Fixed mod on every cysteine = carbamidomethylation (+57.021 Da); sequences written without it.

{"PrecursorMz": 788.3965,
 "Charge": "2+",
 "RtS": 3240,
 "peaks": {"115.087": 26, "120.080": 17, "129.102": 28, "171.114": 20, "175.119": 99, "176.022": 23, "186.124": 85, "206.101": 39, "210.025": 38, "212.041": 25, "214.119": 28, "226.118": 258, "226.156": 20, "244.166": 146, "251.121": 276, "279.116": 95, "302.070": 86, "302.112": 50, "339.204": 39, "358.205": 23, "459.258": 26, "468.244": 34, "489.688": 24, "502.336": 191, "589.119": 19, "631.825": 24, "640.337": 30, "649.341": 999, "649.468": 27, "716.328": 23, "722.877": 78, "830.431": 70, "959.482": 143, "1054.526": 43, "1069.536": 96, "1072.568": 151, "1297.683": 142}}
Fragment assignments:
* 649.341 = y11^2
* 251.121 = a2
* 226.118 = PQ internal
* 1072.568 = y9
* 244.166 = y2
* 959.482 = y8
* 1297.683 = y11
* 279.116 = b2
* 722.877 = y12^2
* 830.431 = y7
* 339.204 = PQL internal
* 468.244 = PQLE internal
* 640.337 = y11-18^2
* 129.102 = y1-18
* 459.258 = y4
* 358.205 = y3
* 226.156 = y2-18
* 120.080 = imm F
Rank 1: MFPQLEENKTNPK, confident, 99%
Molecular formula: C69H110N18O22S; Mass error: +1.4 ppm; Cleavages seen: 8 of 12; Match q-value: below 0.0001; From protein: Peptidyl-prolyl cis-trans isomerase (BSQ49_08180, A0A3S6QV64); Species: Liquorilactobacillus hordei; Observed mass: 1574.778 Da; Residues the ladder does not order: P3-Q4, E7-K9, P12-K13

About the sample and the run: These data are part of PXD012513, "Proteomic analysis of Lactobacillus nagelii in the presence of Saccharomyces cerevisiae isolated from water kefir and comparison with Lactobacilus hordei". Sample details: organism: Liquorilactobacillus hordei; strain: TMW 1.1822; material: whole culture cells; treatment: none (single culture); time: 10 hour; medium: water kefir medium. Protease for the digest: trypsin. Note that the data were acquired on Q Exactive HF with HCD fragmentation.